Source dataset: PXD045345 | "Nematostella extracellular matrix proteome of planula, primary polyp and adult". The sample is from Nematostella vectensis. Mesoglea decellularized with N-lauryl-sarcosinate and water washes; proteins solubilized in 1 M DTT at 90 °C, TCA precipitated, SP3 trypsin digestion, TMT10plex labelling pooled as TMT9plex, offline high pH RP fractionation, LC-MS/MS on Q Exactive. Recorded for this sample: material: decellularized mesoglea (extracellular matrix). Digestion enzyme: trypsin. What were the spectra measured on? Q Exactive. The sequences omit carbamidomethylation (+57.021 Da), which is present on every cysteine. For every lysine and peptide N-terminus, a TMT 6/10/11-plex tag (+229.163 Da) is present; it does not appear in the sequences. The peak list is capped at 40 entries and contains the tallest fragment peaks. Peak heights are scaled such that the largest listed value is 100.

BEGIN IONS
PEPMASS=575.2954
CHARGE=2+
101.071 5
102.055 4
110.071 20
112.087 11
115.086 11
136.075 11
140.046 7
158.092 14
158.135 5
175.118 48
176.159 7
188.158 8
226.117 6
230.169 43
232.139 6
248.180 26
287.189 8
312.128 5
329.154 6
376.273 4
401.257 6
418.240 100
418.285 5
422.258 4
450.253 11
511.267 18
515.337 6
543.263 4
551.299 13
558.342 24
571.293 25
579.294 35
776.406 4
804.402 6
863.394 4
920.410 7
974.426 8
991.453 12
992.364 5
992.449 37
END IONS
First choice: GYEPQNGR - 0.98
Chemical formula: C46[13C]4H77N14[15N]O16
Monoisotopic mass: 1148.5777 Da
Explained intensity: 44%
Cleavages seen: 6 of 7
Protein match: EGF-like domain-containing protein (NEMVEDRAFT_v1g182469, A7RVN4)
Position in protein: 218-225
Species: Nematostella vectensis
Order not fixed by the main ion series: P4-Q5
Fragment ions: {"imm(Q)": 101.071, "imm(E)": 102.055, "imm(R-17)": 112.087, "imm(Y)": 136.075, "y1-17": 158.092, "y1": 175.118, "cleaved tag": 230.169, "y2": 232.139, "b1": 287.189, "y3-17": 329.154, "a2": 422.258, "b2": 450.253, "a3": 551.299, "y5": 571.293, "b3": 579.294, "a5": 776.406, "b5": 804.402, "y7": 863.394}